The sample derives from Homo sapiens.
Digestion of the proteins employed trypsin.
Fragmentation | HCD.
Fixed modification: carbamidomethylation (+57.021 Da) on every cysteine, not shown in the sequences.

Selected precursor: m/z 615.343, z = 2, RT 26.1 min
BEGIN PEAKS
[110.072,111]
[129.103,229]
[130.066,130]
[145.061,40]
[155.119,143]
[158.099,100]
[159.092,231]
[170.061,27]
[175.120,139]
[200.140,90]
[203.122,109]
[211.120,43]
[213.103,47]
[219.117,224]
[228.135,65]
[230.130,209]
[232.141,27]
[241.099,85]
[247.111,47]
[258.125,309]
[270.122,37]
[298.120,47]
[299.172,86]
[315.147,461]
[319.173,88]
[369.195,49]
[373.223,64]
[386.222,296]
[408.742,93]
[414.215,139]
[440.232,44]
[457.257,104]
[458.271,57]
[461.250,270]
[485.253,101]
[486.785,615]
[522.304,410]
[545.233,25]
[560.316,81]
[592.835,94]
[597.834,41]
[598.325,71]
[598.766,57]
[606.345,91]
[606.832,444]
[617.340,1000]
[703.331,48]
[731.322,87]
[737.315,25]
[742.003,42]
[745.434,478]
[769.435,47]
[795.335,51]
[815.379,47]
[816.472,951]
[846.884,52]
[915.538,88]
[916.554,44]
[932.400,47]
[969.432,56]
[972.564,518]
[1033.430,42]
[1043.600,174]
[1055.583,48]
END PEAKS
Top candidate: WAGVAKGVGTQR
Confidence: 99%
Mods: none; Formula: C54H88N18O15; Calculated monoisotopic mass: 1228.6677 Da; Matched intensity: 74%; From protein: Protein DDI1 homolog 1 (DDI1, Q8WTU0); Residues: 286-297; Taxon: Homo sapiens; Precursor neutral mass: 1228.671 Da
Assigned peaks:
BEGIN PEAKS
[110.072,111] = ?
[129.103,229] = ?
[130.066,130] = ?
[145.061,40] = ?
[155.119,143] = ?
[158.099,100] = ?
[159.092,231] = imm W
[170.061,27] = ?
[175.120,139] = y1
[200.140,90] = int(AK)
[203.122,109] = ?
[211.120,43] = ?
[213.103,47] = ?
[219.117,224] = ?
[228.135,65] = int(AGV)
[230.130,209] = a2
[232.141,27] = ?
[241.099,85] = ?
[247.111,47] = ?
[258.125,309] = b2
[270.122,37] = ?
[298.120,47] = ?
[299.172,86] = int(AGVA)
[315.147,461] = b3
[319.173,88] = ?
[369.195,49] = ?
[373.223,64] = y7++
[386.222,296] = a4
[408.742,93] = y8++
[414.215,139] = b4
[440.232,44] = ?
[457.257,104] = a5
[458.271,57] = y9++
[461.250,270] = y4
[485.253,101] = b5
[486.785,615] = y10++
[522.304,410] = y11++
[545.233,25] = ?
[560.316,81] = y5
[592.835,94] = ?
[597.834,41] = ?
[598.325,71] = ?
[598.766,57] = ?
[606.345,91] = ?
[606.832,444] = precursor-NH3++
[617.340,1000] = y6
[703.331,48] = ?
[731.322,87] = ?
[737.315,25] = ?
[742.003,42] = ?
[745.434,478] = y7
[769.435,47] = b8
[795.335,51] = ?
[815.379,47] = ?
[816.472,951] = y8
[846.884,52] = ?
[915.538,88] = y9
[916.554,44] = ?
[932.400,47] = ?
[969.432,56] = ?
[972.564,518] = y10
[1033.430,42] = ?
[1043.600,174] = y11
[1055.583,48] = ?
END PEAKS